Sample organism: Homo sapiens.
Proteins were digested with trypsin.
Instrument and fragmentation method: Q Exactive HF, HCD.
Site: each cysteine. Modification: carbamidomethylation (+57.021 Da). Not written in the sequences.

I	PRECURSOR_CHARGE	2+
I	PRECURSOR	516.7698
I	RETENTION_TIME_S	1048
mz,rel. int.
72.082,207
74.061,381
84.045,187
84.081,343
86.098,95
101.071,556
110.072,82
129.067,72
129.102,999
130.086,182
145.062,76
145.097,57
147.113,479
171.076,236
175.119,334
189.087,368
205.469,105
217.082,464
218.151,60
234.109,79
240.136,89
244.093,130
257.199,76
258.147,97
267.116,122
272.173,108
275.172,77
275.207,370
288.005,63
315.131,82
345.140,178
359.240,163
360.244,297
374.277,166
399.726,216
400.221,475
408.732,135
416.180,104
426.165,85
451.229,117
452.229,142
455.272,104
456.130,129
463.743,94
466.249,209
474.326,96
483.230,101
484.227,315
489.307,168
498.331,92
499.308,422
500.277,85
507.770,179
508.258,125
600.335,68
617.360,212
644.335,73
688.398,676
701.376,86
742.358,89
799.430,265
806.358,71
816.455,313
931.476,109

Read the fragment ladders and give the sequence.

The neutral mass calculated from the precursor m/z 516.7698 and charge 2+ is 1031.525 Da.

From a start of water plus a proton (19.018), the y ions read from the C-terminal end:
y1 147.113: +128.095 = K
y2 275.207: +128.094 = K
y3 374.277: +99.070 = V
y4 489.307: +115.030 = D
y5 617.360: +128.053 = Q
y6 688.398: +71.038 = A
y7 816.455: +128.057 = Q
y8 931.476: +115.021 = D
Delta mass, final y ion to intact peptide (MH+): 101.06 = T

Series: b; read from: N-terminus; start: a proton (1.007):
b2 217.082: +216.075 = tentatively D + T, or E + S, order unknown
b3 345.140: +128.058 = Q
b4 416.180: +71.040 = A

Record: peptide TDQAQDVKK, matched; mass 1031.525 Da, calculated.

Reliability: 99%
Explained peaks:
| m/z | ion |
|---|---|
| 147.11 | y1 |
| 275.21 | y2 |
| 374.28 | y3 |
| 489.31 | y4 |
| 617.36 | y5 |
| 688.40 | y6 |
| 816.46 | y7 |
| 408.73 | y7++ |
| 931.48 | y8 |
| 466.25 | y8++ |
| 217.08 | b2 |
| 345.14 | b3 |
| 416.18 | b4 |
| 129.10 | y1-H2O |
| 130.09 | y1-NH3 |
| 257.20 | y2-H2O |
| 600.34 | y5-NH3 |
| 799.43 | y7-NH3 |
| 399.73 | y7-H2O++ |
| 400.22 | y7-NH3++ |
| 74.06 | a1 |
| 189.09 | a2 |
| 507.77 | prec-H2O++ |
| 508.26 | prec-NH3++ |
| 244.09 | internal DQ |
| 315.13 | internal DQA |
| 72.08 | Imm-V |
| 84.05 | Imm-Q-NH3 |
| 84.08 | Imm-K-NH3 |
| 101.07 | Imm-Q |